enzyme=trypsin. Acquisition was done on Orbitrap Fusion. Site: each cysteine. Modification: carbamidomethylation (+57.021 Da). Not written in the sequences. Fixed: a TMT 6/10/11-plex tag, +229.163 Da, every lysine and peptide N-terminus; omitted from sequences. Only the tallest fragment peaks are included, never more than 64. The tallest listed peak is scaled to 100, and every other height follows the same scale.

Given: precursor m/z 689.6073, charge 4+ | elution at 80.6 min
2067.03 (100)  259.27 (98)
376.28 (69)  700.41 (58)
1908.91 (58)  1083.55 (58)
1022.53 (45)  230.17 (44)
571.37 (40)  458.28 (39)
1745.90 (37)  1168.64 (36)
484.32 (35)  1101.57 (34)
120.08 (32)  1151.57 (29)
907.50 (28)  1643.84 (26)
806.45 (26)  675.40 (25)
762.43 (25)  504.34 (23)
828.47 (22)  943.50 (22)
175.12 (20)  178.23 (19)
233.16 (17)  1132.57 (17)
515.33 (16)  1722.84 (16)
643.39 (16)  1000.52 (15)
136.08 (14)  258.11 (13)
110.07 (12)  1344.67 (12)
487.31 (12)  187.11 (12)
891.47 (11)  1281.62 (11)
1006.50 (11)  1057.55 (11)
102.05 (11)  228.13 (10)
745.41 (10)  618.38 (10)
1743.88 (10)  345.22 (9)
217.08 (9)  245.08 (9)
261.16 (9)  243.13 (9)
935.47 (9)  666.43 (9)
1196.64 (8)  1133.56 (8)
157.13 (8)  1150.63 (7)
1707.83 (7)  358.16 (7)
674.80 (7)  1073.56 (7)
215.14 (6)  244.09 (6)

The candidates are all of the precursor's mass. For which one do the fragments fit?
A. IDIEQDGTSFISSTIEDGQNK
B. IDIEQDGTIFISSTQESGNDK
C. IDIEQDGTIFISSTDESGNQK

The answer is C, IDIEQDGTIFISSTDESGNQK.

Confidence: secure
Peaks accounted for: imm E (102.05) | imm F (120.08) | cleaved tag (230.17) | int(DIE) (358.16) | y1 (376.28) | b2 (458.28) | y2-NH3 (487.31) | y2 (504.34) | b3 (571.37) | y3 (618.38) | y4 (675.40) | b4 (700.41) | y5-NH3 (745.41) | y5 (762.43) | b5 (828.47) | y6 (891.47) | b6 (943.50) | b7 (1000.52) | y7 (1006.50) | a8 (1073.56) | b8-H2O (1083.55) | b8 (1101.57) | b9-H2O (1196.64) | y10 (1281.62)